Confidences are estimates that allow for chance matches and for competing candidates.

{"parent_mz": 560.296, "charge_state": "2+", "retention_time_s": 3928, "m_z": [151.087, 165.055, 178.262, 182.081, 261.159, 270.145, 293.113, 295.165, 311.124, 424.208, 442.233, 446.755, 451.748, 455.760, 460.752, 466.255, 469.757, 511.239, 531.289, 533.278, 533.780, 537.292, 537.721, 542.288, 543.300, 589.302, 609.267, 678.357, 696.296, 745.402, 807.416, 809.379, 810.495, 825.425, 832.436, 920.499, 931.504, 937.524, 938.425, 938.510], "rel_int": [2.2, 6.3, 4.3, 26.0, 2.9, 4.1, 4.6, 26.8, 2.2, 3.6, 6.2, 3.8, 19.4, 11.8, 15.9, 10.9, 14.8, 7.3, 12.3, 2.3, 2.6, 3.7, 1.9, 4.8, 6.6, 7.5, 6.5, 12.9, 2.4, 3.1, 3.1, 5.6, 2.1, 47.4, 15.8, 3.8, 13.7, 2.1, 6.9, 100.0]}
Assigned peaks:
y1	182.081
int. FL	261.159
b3-H2O	270.145
y2	295.165
y3	442.233
b8-H2O++	460.752
y7++	466.255
b8++	469.757
b5	531.289
y4	589.302
b6	678.357
y5	745.402
b7-H2O	807.416
b7	825.425
y6	832.436
b8-H2O	920.499
y7	931.504
b8	938.510
Peptide call: STVSRFFLY, 99%
Explained intensity: 74% | Backbone bonds with an ion: 7 of 8 | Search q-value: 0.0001 | Organism: Homo sapiens | Order taken from the database: S1-T2
Apparently also in the isolation window: FSNPYSIEY, 2+, precursor 560.25. Ions: y2 311.124, y3 424.208, y4 511.239, b5 609.267, b6 696.296, b7 809.379, b8 938.425

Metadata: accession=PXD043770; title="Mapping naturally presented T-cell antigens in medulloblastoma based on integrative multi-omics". This sample is of Homo sapiens origin. Recorded for this sample: material: brain tumor tissue; clinical group: medulloblastoma; extract: HLA class I immunoprecipitation (W6/32). There was no protease digestion in this experiment. Instrument = Orbitrap Fusion Lumos; fragmentation = CID.